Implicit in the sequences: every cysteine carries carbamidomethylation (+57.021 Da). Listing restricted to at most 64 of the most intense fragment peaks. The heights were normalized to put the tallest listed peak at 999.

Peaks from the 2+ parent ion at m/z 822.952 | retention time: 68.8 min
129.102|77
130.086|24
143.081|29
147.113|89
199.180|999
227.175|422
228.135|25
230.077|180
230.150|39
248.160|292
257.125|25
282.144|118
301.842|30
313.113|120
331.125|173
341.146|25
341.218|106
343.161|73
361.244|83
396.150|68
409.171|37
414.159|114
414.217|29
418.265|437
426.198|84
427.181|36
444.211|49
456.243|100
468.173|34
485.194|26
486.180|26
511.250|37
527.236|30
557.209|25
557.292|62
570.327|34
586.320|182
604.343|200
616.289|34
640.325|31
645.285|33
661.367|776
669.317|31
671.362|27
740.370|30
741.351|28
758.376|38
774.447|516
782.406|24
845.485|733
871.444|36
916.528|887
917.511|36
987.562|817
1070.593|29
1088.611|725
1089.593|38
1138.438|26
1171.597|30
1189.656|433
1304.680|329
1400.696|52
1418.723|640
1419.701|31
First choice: LINDTTAAALGWGITK (confident)
Molecular formula: C74H121N19O23 | Matched intensity: 89% | Bond coverage: 14 of 15 | Organism: Sordaria macrospora | Measured neutral mass: 1643.889 Da | Stretches of unproven order: none
Assigned peaks:
mz,ion
199.180,a2
916.528,y9
987.562,y10
661.367,y6
845.485,y8
1088.611,y11
1418.723,y14
774.447,y7
418.265,y4
1189.656,y12
227.175,b2
1304.680,y13
248.160,y2
604.343,y5
586.320,y12-H2O 2+
230.077,int(ND)
331.125,int(NDT)
313.113,int(NDT-H2O)
341.218,b3
456.243,b4
147.113,y1
361.244,y3
129.102,y1-H2O
343.161,int(IND)
557.292,b5
444.211,int(INDT)
230.150,y2-H2O
871.444,b9
640.325,b6-H2O
143.081,int(AA)
1070.593,y11-H2O
228.135,int(IN)
782.406,b8-H2O
130.086,y1-NH3

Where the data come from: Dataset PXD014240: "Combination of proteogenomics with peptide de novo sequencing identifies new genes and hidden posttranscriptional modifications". Organism of origin: Sordaria macrospora. Protease used: trypsin.